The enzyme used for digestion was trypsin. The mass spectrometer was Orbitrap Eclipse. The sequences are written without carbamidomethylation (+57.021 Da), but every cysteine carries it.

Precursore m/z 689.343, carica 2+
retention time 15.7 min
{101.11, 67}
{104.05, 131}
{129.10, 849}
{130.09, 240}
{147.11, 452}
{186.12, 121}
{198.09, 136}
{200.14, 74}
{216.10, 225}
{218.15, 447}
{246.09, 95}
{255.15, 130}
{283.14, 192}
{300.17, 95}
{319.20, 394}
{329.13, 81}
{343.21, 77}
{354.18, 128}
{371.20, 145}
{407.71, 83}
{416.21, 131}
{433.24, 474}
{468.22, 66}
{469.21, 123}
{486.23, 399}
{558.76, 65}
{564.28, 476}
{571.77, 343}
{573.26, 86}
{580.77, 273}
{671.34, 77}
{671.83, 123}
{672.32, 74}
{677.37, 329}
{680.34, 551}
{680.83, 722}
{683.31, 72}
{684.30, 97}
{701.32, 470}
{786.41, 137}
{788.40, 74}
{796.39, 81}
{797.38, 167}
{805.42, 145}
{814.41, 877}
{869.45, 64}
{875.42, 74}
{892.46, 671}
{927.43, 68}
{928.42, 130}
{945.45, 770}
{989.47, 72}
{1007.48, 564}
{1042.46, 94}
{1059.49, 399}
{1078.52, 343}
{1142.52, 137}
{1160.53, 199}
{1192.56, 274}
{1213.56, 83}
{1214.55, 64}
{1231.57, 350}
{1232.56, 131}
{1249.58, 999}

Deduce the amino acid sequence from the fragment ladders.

The precursor m/z of 689.343 at charge 2+ translates to a neutral mass of 1376.671 Da.

Start at 19.018 (water plus a proton) and follow the y series from the C-terminus:
y1 147.11: +128.09 = K
y2 218.15: +71.04 = A
y3 319.20: +101.05 = T
y4 433.24: +114.04 = N
y5 564.28: +131.04 = M
y6 677.37: +113.09 = L/I
y7 805.42: +128.05 = Q
y8 892.46: +87.04 = S
y9 1007.48: +115.02 = D
y10 1078.52: +71.04 = A
y11 1192.56: +114.04 = N
y12 1249.58: +57.02 = G
Last y ion to whole peptide (MH+): 128.10 = K

b ladder, starting at 1.007 for a proton, read from the N-terminus:
b2 186.12: +185.11 = maybe G + K; order not shown
b3 300.17: +114.05 = N
b4 371.20: +71.03 = A
b5 486.23: +115.03 = D
b6 573.26: +87.03 = S
b7 701.32: +128.06 = Q
b8 814.41: +113.09 = L/I
b9 945.45: +131.04 = M
b10 1059.49: +114.04 = N
b11 1160.53: +101.04 = T
b12 1231.57: +71.04 = A
Last b ion to whole peptide (MH+, less water): 128.10 = K

Matched peptide: KGNADSQLMNTAK. Calculated mass: 1376.672 Da. The steps do not tell L from I, so the letters chosen there are not shown by the ladders.

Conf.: almost certain, 99%
Fragment annotation: 147.11 y1 +K, 218.15 y2 +A, 319.20 y3 +T, 433.24 y4 +N, 564.28 y5 +M, 677.37 y6 +L, 805.42 y7 +Q, 892.46 y8 +S, 1007.48 y9 +D, 1078.52 y10 +A, 1192.56 y11 +N, 1249.58 y12 +G, 186.12 b2 +KG, 300.17 b3 +N, 371.20 b4 +A, 486.23 b5 +D, 573.26 b6 +S, 701.32 b7 +Q, 814.41 b8 +L, 407.71 b8++, 945.45 b9 +M, 1059.49 b10 +N, 1160.53 b11 +T, 580.77 b11++, 1231.57 b12 +A, 129.10 y1-H2O, 130.09 y1-NH3, 200.14 y2-H2O, 416.21 y4-NH3, 788.40 y7-NH3, 875.42 y8-NH3, 989.47 y9-H2O, 1232.56 y12-NH3, 283.14 b3-NH3, 354.18 b4-NH3, 468.22 b5-H2O, 469.21 b5-NH3, 683.31 b7-H2O, 684.30 b7-NH3, 796.39 b8-H2O, 797.38 b8-NH3, 927.43 b9-H2O, 928.42 b9-NH3, 1042.46 b10-NH3, 1142.52 b11-H2O, 571.77 b11-H2O++, 1213.56 b12-H2O, 1214.55 b12-NH3, 101.11 a1, 343.21 a4, 786.41 a8, 680.34 precursor-H2O++, 680.83 precursor-NH3++, 198.09 internal SQ-H2O, 216.10 internal SQ, 246.09 internal MN, 104.05 Imm-M